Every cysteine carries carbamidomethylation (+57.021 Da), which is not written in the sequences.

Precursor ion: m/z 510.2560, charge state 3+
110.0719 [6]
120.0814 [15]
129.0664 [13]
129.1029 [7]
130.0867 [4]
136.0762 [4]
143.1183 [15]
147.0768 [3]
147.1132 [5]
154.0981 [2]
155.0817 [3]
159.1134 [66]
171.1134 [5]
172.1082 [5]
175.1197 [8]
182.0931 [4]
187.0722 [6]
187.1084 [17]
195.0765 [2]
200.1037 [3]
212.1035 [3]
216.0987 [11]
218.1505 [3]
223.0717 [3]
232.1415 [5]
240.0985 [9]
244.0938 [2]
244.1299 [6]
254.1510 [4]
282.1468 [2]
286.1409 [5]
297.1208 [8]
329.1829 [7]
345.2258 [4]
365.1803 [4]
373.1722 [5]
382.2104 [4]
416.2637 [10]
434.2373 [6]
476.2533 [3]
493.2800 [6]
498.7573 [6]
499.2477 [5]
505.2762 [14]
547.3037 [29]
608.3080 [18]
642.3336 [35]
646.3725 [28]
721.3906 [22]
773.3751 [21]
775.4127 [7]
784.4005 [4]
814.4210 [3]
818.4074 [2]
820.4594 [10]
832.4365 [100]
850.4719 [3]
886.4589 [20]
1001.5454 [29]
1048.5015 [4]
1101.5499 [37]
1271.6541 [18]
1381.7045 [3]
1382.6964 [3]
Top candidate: EQGISQLMHATASR
ID confidence: 99%
Chemical formula: C62H105N21O22S; Calculated mass: 1527.7464 Da; Error: -0.1 ppm; Matched intensity: 29%; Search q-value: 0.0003; Species: Enterobacter cloacae; Observed mass: 1527.746 Da; Stretches of unproven order: E1-Q2, G3-I4, S5-Q6, T11-S13
Fragment ions:
m/z 175.12: y1
m/z 434.24: y4
m/z 505.28: y5
m/z 642.33: y6
m/z 773.38: y7
m/z 886.46: y8
m/z 1101.55: y10
m/z 1271.65: y12
m/z 498.76: y9-H2O++
m/z 499.25: y9-NH3++
m/z 1381.70: y13-H2O
m/z 1382.70: y13-NH3
m/z 240.10: b2-H2O
m/z 297.12: b3-H2O
m/z 244.13: int. ATA
m/z 329.18: int. ISQ
m/z 110.07: immonium H

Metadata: The sample material stems from Enterobacter cloacae. The sample: strain: ATCC 23355; material: cell lysate; extract: streptavidin enrichment of click-labelled proteins. The peptides come from proteins digested with trypsin. Measurements were performed with Q Exactive Plus as the instrument. Fragments with a clear isotope pattern were recalculated as singly charged ions.